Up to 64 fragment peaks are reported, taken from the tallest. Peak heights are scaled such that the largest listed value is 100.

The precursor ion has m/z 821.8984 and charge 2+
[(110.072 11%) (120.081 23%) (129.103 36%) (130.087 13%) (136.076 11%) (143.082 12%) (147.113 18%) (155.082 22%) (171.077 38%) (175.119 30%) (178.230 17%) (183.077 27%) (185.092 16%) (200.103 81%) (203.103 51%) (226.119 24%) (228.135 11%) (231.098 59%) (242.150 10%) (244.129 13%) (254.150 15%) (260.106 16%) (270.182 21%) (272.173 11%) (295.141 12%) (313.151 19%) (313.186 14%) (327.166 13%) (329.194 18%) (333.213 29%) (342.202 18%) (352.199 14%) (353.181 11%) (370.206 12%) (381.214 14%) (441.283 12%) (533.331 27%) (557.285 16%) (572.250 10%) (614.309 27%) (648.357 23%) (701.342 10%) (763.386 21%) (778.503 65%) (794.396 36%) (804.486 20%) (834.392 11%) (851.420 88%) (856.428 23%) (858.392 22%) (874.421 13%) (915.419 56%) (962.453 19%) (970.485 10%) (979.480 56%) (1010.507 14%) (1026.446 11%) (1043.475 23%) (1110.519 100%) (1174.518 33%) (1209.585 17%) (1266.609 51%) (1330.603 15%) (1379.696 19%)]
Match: AQLGVMQGPM(+15.99)GPMGPR - 0.65 / AQLGVMQGP(+15.99)MGPMGPR - 0.30
Too few site-determining ions to place the modification firmly.
Organism: Homo sapiens
Neutral mass: 1641.782 Da
Peak identities, taking the likeliest candidate:
175.119 → y(1)
272.173 → y(2)
329.194 → y(3)
557.285 → y(5)
614.309 → y(6)
858.392 → y(8)
915.419 → y(9)
1043.475 → y(10)
1174.518 → y(11)
1330.603 → y(13)
200.103 → b(2)
313.186 → b(3)
370.206 → b(4)
794.396 → y(8)-CH4SO
851.420 → y(9)-CH4SO
979.480 → y(10)-CH4SO
1026.446 → y(10)-NH3
1110.519 → y(11)-CH4SO
1209.585 → y(12)-CH4SO
1266.609 → y(13)-CH4SO
1379.696 → y(14)-CH4SO
183.077 → b(2)-NH3
352.199 → b(4)-H2O
353.181 → b(4)-NH3
270.182 → int. LGV

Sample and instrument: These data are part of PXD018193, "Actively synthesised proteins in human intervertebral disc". The sample was sourced from Homo sapiens. Disc explants cultured 7 days in hypoxia with Arg6/Lys4 SILAC medium; pulverised, GuHCl extraction, ethanol precipitation, TCEP/iodoacetamide, Trypsin/LysC digestion; nanoLC C18 50 cm, Orbitrap Fusion Lumos positive DDA HCD. The enzyme used for digestion was trypsin. Acquisition: HCD on Orbitrap Fusion Lumos.